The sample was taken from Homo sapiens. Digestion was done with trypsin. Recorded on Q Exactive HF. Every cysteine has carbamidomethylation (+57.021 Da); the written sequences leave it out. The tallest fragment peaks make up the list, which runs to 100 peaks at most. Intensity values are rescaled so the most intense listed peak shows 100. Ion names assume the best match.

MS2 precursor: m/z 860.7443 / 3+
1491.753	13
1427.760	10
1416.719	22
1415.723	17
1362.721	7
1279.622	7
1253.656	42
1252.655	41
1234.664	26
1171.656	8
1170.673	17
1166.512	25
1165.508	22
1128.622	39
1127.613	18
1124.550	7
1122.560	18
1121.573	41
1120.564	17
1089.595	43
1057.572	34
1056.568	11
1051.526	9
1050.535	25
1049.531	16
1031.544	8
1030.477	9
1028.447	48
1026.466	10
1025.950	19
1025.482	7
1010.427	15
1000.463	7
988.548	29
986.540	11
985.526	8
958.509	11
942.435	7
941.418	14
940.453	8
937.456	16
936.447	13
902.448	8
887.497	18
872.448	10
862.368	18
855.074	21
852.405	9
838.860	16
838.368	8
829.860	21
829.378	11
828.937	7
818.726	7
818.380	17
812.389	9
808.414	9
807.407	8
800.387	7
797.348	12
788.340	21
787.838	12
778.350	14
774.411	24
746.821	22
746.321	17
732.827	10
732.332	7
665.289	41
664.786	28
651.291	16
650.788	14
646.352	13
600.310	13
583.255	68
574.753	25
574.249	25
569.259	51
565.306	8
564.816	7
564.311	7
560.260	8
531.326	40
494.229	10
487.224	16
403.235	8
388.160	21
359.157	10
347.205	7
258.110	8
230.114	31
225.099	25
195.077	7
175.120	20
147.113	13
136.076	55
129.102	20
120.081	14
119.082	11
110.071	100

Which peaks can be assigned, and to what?
y1 147.113
y4 531.326
y5 646.352
y6 774.411
y7 887.497
y8 988.548
y9 1089.595
y10 1252.655
y11 1415.723
b8 778.350
b9 941.418
b10 1028.447
b11 1165.508
b11++ 583.255
b12++ 664.786
b13++ 746.321
y1-H2O 129.102
b10-H2O 1010.427
b11-H2O++ 574.249
b14-H2O++ 787.838
b15-H2O++ 838.368
b15-NH3++ 838.860
precursor-NH3+++ 855.074
int SH 225.099
int YSH 388.160
immonium H 110.071
immonium Y 136.076
b11-H2O++ iso1 574.753
b12++ iso1 665.289
b13++ iso1 746.821
b14-H2O++ iso1 788.340
b11 iso1 1166.512
y10 iso1 1253.656
y11 iso1 1416.719

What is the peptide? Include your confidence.
[-17.0265]-QGPGPSRDYSHYYTTIQDLRDK - 99%

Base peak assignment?
The ion immonium H accounts for m/z 110.071: the immonium ion of histidine.

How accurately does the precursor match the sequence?
The theoretical m/z is 860.7420, which gives an error of +2.7 ppm.

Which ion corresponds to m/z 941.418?
The ion b9 gives the peak at m/z 941.418; it corresponds to the first 9 residues (QGPGPSRDY), charge 1+.